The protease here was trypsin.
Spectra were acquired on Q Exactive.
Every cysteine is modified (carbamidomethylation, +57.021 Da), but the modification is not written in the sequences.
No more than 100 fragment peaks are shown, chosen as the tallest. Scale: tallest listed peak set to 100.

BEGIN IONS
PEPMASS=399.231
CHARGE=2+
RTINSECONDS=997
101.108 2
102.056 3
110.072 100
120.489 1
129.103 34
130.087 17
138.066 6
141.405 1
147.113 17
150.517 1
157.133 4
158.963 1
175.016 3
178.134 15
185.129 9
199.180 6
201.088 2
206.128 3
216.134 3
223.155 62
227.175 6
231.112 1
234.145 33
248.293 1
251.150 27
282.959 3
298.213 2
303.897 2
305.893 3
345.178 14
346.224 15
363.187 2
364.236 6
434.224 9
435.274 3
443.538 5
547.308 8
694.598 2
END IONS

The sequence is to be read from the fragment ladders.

Converting the precursor at m/z 399.231 (2+) to neutral mass gives 796.447 Da.

With water plus a proton (19.018) as the starting point, the y ladder from the C-terminus reads:
y1 147.113: +128.095 = K
y2 234.145: +87.032 = S
y3 363.187: +129.042 = E
y4 434.224: +71.037 = A
y5 547.308: +113.084 = L/I
Spacing between the final y ion and MH+: 250.15 = maybe H + L/I; order not shown

b ladder as read from the N-terminus, with a proton (1.007) as the base:
b2 251.150: +250.143 = maybe H + L/I; order not shown
b3 364.236: +113.086 = L/I
b4 435.274: +71.038 = A
Subtracting water and the last b ion from MH+: 344.17 = a gap (residues unknown)

The steps fix [250.143]LAESK, where a mass stands for residues that they leave open. Leu and Ile weigh the same, so both are written L.

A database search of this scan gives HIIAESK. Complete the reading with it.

HI accounts for the 250.143 gap (calc. 250.143).
Its calculated mass is 796.444 Da, and the precursor gives 796.447.

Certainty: very high, 99%
Fragment assignments: K immonium (101.108) | E immonium (102.056) | H immonium (110.072) | y1-H2O (129.103) | y1-NH3 (130.087) | y1 (147.113) | internal IA-CO (157.133) | internal IA (185.129) | internal II-CO (199.180) | internal AE (201.088) | y2-H2O (216.134) | a2 (223.155) | internal II (227.175) | y2 (234.145) | b2 (251.150) | internal IIA (298.213) | y3-H2O (345.178) | b3-H2O (346.224) | y3 (363.187) | b3 (364.236) | y4 (434.224) | b4 (435.274) | y5 (547.308)